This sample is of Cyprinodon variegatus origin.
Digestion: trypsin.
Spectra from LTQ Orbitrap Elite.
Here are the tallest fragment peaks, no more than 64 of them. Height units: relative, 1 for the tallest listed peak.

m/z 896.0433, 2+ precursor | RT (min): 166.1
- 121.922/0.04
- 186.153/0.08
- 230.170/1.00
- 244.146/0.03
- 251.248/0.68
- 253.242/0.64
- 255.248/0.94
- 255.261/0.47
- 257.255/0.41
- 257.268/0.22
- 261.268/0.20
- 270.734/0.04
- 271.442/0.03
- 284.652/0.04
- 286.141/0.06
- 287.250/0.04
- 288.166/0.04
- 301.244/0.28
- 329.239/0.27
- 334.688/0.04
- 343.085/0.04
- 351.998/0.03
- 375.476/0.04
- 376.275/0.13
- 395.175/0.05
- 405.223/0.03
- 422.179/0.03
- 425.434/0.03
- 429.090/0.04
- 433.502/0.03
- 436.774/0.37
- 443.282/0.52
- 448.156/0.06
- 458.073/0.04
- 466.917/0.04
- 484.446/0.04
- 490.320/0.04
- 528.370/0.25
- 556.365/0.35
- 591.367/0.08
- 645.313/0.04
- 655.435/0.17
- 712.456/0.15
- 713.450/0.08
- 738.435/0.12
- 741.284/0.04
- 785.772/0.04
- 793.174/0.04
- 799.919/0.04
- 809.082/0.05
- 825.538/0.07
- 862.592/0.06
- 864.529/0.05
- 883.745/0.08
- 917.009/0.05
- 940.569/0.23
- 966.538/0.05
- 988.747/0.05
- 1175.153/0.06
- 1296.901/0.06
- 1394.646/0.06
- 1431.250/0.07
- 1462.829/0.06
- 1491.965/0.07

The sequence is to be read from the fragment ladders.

The precursor ion (m/z 896.0433, charge 2+) has a neutral mass of 1790.072 Da.

y-ion series, C-terminus onward, starting at 19.018 (water plus a proton):
y1 376.275: +357.257 = K(+229.16)
y2 490.320: +114.045 = N
y3 591.367: +101.047 = T
y4 738.435: +147.068 = F
y6 966.538: +228.103 = possibly D + L/I, or E + V, or M + P, or N + N
From the last y ion to the whole peptide (MH+): 824.54 = a stretch of undetermined residues

For the b series, read from the N-terminus and start from a proton (1.007):
b1 329.239: +328.232 = V with the terminal +229.16
b2 443.282: +114.043 = N
b3 556.365: +113.083 = L/I
b4 655.435: +99.070 = V
b5 712.456: +57.021 = G
b6 825.538: +113.082 = L/I
b7 940.569: +115.031 = D

Between the cleavages of b 940.569 and y 738.435, by the precursor mass: 113.08 = L/I

The peptide [TMT6plex]-VNLVGIDIFTNK[TMT6plex] is the match, with a theoretical mass of 1790.071 Da. The mass differences alone cannot distinguish L from I.

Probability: 0.99
Annotation: 230.170 = intact tag; 286.141 = internal-GID; 301.244 = a1; 329.239 = b1; 376.275 = y1; 443.282 = b2; 490.320 = y2; 528.370 = a3; 556.365 = b3; 591.367 = y3; 655.435 = b4; 712.456 = b5; 738.435 = y4; 825.538 = b6; 940.569 = b7; 966.538 = y6